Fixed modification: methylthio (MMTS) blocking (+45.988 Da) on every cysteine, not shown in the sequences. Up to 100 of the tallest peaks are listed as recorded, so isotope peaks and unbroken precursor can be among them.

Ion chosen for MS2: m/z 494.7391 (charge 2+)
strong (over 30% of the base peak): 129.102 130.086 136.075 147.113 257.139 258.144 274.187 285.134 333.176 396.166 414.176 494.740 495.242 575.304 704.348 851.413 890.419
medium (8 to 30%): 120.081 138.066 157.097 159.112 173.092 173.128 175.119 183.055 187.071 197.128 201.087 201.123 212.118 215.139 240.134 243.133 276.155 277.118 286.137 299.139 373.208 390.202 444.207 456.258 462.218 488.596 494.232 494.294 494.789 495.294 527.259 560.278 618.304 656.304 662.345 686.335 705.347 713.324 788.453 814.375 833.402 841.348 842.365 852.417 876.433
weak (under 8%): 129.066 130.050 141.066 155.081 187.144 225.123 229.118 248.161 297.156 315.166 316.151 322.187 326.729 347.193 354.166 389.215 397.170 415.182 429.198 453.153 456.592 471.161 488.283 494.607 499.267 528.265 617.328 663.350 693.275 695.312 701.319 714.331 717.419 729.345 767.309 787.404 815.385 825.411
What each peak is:
ion	m/z
y1+ +K	147.113
y2+ +E	276.155
y3+ +G	333.176
y4+ +E	462.218
y5+ +L	575.304
y6+ +E	704.348
y7+ +F	851.413
b2+ +HF	285.134
b3+ +E	414.176
b4+ +L	527.259
b5+ +E	656.304
b6+ +G	713.324
b7+ +E	842.365
y1-H2O+	129.102
y1-NH3+	130.086
y2-H2O+	258.144
y3-H2O+	315.166
y3-NH3+	316.151
y4-H2O+	444.207
y6-H2O+	686.335
y7-H2O+	833.402
b3-H2O+	396.166
b6-H2O+	695.312
a2+	257.139
a4+	499.267
a7+	814.375
precursor++	494.740
EG internal	187.071
EL-CO internal	215.139
EL-H2O internal	225.123
EL internal	243.133
FE internal	277.118
FEL internal	390.202
ELEG internal	429.198
Imm-F	120.081
b2+ iso1	286.137
b3-H2O+ iso1	397.170
b3+ iso1	415.182
precursor++ iso1	495.242
b4+ iso1	528.265
y6+ iso1	705.347
b6+ iso1	714.331
a7+ iso1	815.385
y7+ iso1	852.417
ID: HFELEGEK 99%
Formula: C44H65N11O15
Calculated mass: 987.4662 Da
Error: -2.5 ppm
Explained intensity: 67%
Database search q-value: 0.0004
Measured neutral mass: 987.464 Da
Termini: one end was not made by the enzyme

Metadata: Source species: Marchantia polymorpha. Peptides were produced with trypsin as the protease. Fragmentation by HCD; spectra measured on Orbitrap Exploris 480.